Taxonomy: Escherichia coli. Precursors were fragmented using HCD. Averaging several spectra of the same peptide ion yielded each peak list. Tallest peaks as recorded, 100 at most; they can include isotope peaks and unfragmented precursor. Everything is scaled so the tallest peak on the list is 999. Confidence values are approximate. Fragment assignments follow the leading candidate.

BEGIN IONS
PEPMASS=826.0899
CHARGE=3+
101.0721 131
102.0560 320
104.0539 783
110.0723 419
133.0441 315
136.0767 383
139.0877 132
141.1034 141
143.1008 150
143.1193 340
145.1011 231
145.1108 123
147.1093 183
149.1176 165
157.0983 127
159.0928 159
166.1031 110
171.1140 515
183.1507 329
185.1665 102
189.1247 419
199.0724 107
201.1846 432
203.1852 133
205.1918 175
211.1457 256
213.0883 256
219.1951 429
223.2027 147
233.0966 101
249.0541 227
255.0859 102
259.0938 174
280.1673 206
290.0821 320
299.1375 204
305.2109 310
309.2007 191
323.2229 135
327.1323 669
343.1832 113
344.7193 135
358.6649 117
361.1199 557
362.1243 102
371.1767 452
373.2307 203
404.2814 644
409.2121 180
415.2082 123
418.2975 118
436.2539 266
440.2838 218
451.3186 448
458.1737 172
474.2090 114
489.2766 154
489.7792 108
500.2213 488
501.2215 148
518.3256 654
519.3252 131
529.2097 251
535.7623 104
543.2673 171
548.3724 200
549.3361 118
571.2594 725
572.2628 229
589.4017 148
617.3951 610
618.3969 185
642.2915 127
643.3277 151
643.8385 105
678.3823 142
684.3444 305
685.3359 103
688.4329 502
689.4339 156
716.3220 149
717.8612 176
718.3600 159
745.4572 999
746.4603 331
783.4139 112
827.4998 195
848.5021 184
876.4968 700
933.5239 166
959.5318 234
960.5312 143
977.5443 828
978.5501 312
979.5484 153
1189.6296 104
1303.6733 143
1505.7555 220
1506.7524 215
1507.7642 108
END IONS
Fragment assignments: [(189.1247, "y2 +AV"), (404.2814, "b1 +(+304.21)-V"), (518.3256, "b2 +N"), (617.3951, "b3 +V"), (688.4329, "b4 +A"), (745.4572, "b5 +G"), (876.4968, "b6 +M"), (977.5443, "b7 +T"), (1189.6296, "b9 +PD"), (1303.6733, "b10 +N"), (1505.7555, "b12 +MA"), (171.1140, "y2-H2O"), (959.5318, "b7-H2O"), (589.4017, "a3"), (848.5021, "a6"), (327.1323, "int. PDN"), (361.1199, "int. DNM"), (371.1767, "int. PLC(+57.02)"), (458.1737, "int. PDNM"), (474.2090, "int. LC(+57.02)EA"), (500.2213, "int. PLC(+57.02)E"), (529.2097, "int. PDNMA"), (571.2594, "int. PLC(+57.02)EA"), (684.3444, "int. PLC(+57.02)EAI"), (102.0560, "immonium E"), (104.0539, "immonium M"), (133.0441, "immonium C(cam)"), (305.2109, "whole tag"), (362.1243, "int. DNM 13C"), (501.2215, "int. PLC(+57.02)E 13C"), (519.3252, "b2 13C"), (572.2628, "int. PLC(+57.02)EA 13C"), (618.3969, "b3 13C"), (685.3359, "int. PLC(+57.02)EAI 13C"), (689.4339, "b4 13C"), (746.4603, "b5 13C"), (960.5312, "b7-H2O 13C"), (978.5501, "b7 13C"), (979.5484, "b7 13C2"), (1506.7524, "b12 13C"), (1507.7642, "b12 13C2")]
Candidate peptides:
#1 (+304.21)-VNVAGMTPDNMAPLC(+57.02)EAIVAV (confident, 99%)
Chemical formula: C99[13C]7H178N27[15N]O33S3
Calculated mass: 2475.2478 Da
Explained intensity: 57%
Backbone bonds with an ion: 11 of 20
Protein match: Aspartate aminotransferase (aspC, P00509)